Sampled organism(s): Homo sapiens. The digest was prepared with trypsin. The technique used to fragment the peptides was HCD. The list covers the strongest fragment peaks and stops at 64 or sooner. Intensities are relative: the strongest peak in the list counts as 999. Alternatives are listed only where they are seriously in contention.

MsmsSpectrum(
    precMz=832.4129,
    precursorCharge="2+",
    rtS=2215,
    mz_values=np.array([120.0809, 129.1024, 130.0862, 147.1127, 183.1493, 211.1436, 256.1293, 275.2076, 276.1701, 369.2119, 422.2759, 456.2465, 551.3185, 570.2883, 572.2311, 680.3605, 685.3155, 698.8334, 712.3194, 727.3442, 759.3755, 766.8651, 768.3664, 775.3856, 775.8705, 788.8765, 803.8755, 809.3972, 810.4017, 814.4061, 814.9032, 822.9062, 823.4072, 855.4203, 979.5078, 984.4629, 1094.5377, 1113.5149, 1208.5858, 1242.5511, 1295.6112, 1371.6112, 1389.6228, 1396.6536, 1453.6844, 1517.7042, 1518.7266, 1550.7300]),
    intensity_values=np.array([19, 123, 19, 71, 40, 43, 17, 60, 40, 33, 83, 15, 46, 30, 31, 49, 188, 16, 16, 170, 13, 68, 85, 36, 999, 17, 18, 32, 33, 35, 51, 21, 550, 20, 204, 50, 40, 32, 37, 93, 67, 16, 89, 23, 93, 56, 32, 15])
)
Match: IPGTSNN[Deamidated]GLEEEFKK
Chance of being right: 99%
Molecular formula: C72H114N18O27
Precursor error: +0.7 ppm
Bond coverage: 13 of 14
From protein: Receptor-type tyrosine-protein phosphatase alpha (PTPRA, P18433)
Protein positions: 525-539
Protein's organism: Homo sapiens
Measured neutral mass: 1662.811 Da
Order not fixed by the main ion series: G8-L9
Labelled peaks: y1 147.1127, y2 275.2076, y3 422.2759, y4 551.3185, y5 680.3605, y6 809.3972, y8 979.5078, y9 1094.5377, y10 1208.5858, y11 1295.6112, y12 1396.6536, y12 2+ 698.8334, y13 1453.6844, y13 2+ 727.3442, y14 1550.7300, y14 2+ 775.8705, b2 211.1436, b4 369.2119, b5 456.2465, b6 570.2883, b7 685.3155, b9 855.4203, b10 984.4629, b11 1113.5149, b12 1242.5511, b13 1389.6228, b14 1517.7042, y1-H2O 129.1024, y1-NH3 130.0862, y14-H2O 2+ 766.8651, b13-H2O 1371.6112, a2 183.1493, precursor-H2O 2+ 823.4072, int PGT 256.1293, int FK 276.1701, int PGTSNN[Deamidated] 572.2311, imm F 120.0809, y6 isotope 810.4017